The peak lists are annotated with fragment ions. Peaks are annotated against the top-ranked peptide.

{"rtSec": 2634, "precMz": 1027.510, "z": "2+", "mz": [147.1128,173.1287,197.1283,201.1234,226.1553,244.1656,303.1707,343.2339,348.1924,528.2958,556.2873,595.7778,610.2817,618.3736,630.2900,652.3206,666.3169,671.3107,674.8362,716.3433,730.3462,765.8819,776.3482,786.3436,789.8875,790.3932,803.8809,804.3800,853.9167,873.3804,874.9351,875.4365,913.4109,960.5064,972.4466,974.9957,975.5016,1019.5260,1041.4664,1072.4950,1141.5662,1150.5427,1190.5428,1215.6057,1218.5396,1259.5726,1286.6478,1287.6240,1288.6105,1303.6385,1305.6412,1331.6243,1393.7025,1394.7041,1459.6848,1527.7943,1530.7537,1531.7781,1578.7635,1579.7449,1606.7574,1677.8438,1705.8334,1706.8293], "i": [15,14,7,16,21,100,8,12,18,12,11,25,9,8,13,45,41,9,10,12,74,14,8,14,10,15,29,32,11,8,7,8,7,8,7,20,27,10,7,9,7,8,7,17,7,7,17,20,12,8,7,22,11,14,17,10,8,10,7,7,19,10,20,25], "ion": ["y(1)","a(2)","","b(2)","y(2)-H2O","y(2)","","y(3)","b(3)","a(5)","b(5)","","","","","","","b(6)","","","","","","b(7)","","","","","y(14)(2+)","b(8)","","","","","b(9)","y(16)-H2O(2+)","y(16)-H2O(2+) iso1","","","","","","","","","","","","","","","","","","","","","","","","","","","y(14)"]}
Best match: SLFAHDDSVM[+57.0215]YLQFVPK
Posterior probability: 0.75
Observed mass: 2053.005 Da

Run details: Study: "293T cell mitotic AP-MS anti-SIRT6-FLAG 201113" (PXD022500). Biological source: Homo sapiens. Paclitaxel-arrested 293T cells lysed, anti-FLAG immunoprecipitation, SDS-PAGE, in-gel tryptic digestion; nano-LC C18 120 min gradient, Q Exactive HF-X DDA, ion trap CID MS/MS; Sequest HT/Proteome Discoverer and SAINT scoring. The protease used was trypsin. Fragment ions were generated by HCD.